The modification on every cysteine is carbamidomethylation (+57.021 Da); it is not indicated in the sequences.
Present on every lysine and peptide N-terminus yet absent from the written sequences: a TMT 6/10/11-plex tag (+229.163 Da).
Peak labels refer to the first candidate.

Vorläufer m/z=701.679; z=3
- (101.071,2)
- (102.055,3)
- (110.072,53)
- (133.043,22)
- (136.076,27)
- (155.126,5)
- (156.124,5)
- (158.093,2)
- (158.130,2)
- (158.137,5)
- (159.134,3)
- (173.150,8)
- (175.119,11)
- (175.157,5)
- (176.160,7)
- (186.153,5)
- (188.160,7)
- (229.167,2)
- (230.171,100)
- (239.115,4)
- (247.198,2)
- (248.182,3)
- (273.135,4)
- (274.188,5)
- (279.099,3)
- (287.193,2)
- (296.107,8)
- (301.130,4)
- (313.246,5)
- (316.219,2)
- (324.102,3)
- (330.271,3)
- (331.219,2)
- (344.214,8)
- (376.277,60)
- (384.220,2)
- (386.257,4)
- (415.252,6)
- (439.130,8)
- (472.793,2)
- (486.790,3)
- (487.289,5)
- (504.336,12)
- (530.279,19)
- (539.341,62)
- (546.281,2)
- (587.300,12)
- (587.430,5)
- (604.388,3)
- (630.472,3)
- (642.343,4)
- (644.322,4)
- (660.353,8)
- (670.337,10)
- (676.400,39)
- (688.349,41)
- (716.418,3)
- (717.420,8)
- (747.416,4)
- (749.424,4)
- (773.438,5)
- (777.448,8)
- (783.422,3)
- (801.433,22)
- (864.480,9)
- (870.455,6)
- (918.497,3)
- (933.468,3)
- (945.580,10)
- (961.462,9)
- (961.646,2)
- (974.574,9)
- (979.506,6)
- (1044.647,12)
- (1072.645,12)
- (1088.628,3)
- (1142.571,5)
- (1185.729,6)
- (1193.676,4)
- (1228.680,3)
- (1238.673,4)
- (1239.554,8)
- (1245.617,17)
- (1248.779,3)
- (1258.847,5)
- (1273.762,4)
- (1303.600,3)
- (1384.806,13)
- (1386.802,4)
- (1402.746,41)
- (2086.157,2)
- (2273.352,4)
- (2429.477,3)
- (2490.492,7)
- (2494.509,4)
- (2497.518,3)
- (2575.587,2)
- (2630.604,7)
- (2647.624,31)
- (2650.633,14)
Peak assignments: [(230.17, "whole tag"), (539.34, "y2"), (376.28, "y1"), (110.07, "imm. H"), (688.35, "b5"), (676.40, "y3"), (136.08, "imm. Y"), (133.04, "imm. C(cam)"), (801.43, "b6"), (530.28, "b3"), (587.30, "b4"), (670.34, "b5-H2O"), (864.48, "y5"), (961.46, "b7"), (344.21, "b1"), (660.35, "a5"), (296.11, "CY-CO internal"), (439.13, "CYD internal"), (777.45, "y4"), (1239.55, "b9"), (979.51, "y6"), (415.25, "b2"), (1142.57, "y7"), (773.44, "a6"), (301.13, "HY internal"), (239.12, "TH internal"), (273.14, "HY-CO internal"), (324.10, "CY internal"), (783.42, "b6-H2O"), (933.47, "a7"), (279.10, "YD internal"), (316.22, "a1")]
Best hit: NADGTICYDSTHYK
Estimated probability: 0.99
Theoretical neutral mass: 2102.0144 Da | Intensity explained: 59% | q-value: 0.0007 | Taxon: Homo sapiens | Observed mass: 2102.015 Da | Order taken from the database: none

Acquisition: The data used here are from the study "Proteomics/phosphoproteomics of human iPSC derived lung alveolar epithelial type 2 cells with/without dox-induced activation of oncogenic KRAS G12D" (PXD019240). The sample was sourced from Homo sapiens. Sample conditions: strain: iPSC line with NKX2-1 GFP and SFTPC tdTomato reporters; material: iPSC-derived alveolar epithelial type 2 cells; genotype: doxycycline-inducible KRAS G12D in AAVS1; extract: whole proteome; tmt mix: doxycycline vs vehicle. The proteins underwent trypsin digestion. These spectra were measured on Q Exactive HF-X. Note that fragments of known charge are reported as if singly charged.